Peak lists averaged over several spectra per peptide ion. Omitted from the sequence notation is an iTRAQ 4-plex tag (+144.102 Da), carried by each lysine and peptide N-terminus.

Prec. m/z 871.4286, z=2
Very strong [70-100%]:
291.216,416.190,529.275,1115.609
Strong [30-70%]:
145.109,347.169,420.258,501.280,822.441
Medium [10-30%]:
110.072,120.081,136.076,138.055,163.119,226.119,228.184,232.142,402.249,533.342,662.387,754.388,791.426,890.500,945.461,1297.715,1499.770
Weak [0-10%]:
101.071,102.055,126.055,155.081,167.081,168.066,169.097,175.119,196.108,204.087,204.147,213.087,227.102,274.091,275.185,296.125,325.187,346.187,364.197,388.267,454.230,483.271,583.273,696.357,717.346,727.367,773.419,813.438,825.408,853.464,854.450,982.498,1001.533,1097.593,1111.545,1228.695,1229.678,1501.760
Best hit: SDS(+79.97)LPQVEELEK 99%
PTMs: phosphorylation on S3 | Elemental formula: C66[13C]6H121N16[15N]2O29P | Calculated mass: 1740.8426 Da | Share of listed intensity explained: 73% | From protein: Protein phosphatase Slingshot homolog 1 (Ssh1, Q76I79) | Residues: 583-594 | Taxon: Mus musculus | Order not shown by the fragments: P5-Q6
Fragment matches: 101.071 (Imm-Q), 102.055 (Imm-E), 145.109 (intact tag), 204.147 (a1), 226.119 (internal PQ), 232.142 (b1), 291.216 (y1), 325.187 (internal PQV), 347.169 (b2), 402.249 (y2-H2O), 416.190 (b3-H3PO4), 420.258 (y2), 454.230 (internal PQVE), 529.275 (b4-H3PO4), 533.342 (y3), 583.273 (internal PQVEE), 662.387 (y4), 696.357 (internal PQVEEL), 754.388 (b6-H3PO4), 773.419 (y5-H2O), 791.426 (y5), 822.441 (prec-H3PO4²⁺), 890.500 (y6), 982.498 (b8-H3PO4), 1001.533 (y7-NH3), 1097.593 (y8-H2O), 1111.545 (b9-H3PO4), 1115.609 (y8), 1228.695 (y9), 1229.678 (y9 isotope), 1297.715 (y10-H3PO4)

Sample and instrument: In terms of species, the sample is from Mus musculus. The technique used to fragment the peptides was HCD.